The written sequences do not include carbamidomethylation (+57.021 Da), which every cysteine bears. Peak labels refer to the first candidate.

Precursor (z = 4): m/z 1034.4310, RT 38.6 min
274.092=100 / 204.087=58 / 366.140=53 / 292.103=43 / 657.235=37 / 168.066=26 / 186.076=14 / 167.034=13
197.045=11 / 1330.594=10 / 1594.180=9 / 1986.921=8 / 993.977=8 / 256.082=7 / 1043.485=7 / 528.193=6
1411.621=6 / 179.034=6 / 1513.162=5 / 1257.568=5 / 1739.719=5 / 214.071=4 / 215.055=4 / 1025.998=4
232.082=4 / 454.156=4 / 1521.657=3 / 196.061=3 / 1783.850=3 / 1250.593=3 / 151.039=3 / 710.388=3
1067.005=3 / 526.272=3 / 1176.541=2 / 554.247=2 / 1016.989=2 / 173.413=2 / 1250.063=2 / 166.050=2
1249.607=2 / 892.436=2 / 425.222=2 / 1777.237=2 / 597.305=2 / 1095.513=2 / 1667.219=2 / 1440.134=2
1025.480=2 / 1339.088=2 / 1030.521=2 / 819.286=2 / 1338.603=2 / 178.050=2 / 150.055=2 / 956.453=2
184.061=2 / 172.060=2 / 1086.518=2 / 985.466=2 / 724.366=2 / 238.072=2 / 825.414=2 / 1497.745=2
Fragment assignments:
ox HexNAc-2H2O: 168.066
ox HexNAc-H2O: 186.076
ox HexNAc: 204.087
ox NeuAc-H2O: 274.092
ox NeuAc: 292.103
ox HexHexNAc: 366.140
y3: 425.222
y4: 526.272
ox Hex2HexNAc: 528.193
y5: 597.305
ox HexHexNAcNeuAc: 657.235
y6: 710.388
b7-NH3: 724.366
y7: 825.414
Y0 2+: 892.436
y8: 956.453
Y1 2+: 993.977
y9-H2O: 1025.480
y9: 1043.485
Y1+Fuc 2+: 1067.005
Y2 2+: 1095.513
Y3 2+: 1176.541
Y4 2+: 1257.568
Y5 2+: 1338.603
Y0: 1783.850
Possible sequences:
1. ALSQQN[+2350.8304]VSMDLATFMK (prob. 90%)
Mods: an N-glycan of composition HexNAc4Hex5Fuc1NeuAc2 on N6 | Molecular formula: C166H272N26O90S2 | Share of listed intensity explained: 72% | Backbone bonds with an ion: 7 of 15 | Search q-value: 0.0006 | Organism: Homo sapiens

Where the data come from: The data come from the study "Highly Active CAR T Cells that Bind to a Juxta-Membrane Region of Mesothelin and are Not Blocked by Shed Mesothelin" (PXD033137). Organism: Homo sapiens. enzyme=trypsin. MS/MS acquired on Orbitrap Fusion.